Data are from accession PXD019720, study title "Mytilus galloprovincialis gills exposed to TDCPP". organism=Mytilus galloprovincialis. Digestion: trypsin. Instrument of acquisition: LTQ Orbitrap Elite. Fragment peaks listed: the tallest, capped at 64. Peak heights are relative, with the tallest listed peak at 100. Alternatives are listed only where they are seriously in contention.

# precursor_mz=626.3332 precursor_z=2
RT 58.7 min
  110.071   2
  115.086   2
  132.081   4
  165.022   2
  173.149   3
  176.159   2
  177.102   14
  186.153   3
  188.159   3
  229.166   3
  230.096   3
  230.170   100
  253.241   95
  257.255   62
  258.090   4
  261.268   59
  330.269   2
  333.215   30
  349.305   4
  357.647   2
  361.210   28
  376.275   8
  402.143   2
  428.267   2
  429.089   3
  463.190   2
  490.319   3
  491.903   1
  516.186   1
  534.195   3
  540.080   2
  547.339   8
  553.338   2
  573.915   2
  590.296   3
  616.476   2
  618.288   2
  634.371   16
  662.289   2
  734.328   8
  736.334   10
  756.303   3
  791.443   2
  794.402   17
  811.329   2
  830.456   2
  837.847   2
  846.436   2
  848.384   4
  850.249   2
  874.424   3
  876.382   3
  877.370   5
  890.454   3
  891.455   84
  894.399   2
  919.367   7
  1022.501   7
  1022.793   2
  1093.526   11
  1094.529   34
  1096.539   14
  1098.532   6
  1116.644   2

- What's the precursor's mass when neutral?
  Neutral mass: 1250.652 Da; formula: (m/z − 1.00728) × 2.

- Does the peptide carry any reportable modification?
  Yes, the following: a TMT 6/10/11-plex tag on the N-terminus, carbamidomethylation on C3 and a TMT 6/10/11-plex tag on K7.

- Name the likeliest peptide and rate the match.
    [TMT6plex]-MPC[Carbamidomethyl]SGNK[TMT6plex] (confidence 0.99)

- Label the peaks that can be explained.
  y1 at 376.28, y2 at 490.32, y3 at 547.34, y4 at 634.37, y5 at 794.40, y6 at 891.46, b1 at 361.21, b3 at 618.29, b6 at 876.38, y6-NH3 at 874.42, a1 at 333.22, a3 at 590.30, int(PC[Carbamidomethyl]SG) at 402.14, int(PC[Carbamidomethyl]SGN) at 516.19, tag ion at 230.17

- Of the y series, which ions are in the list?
  y1, y2, y3, y4, y5 and y6.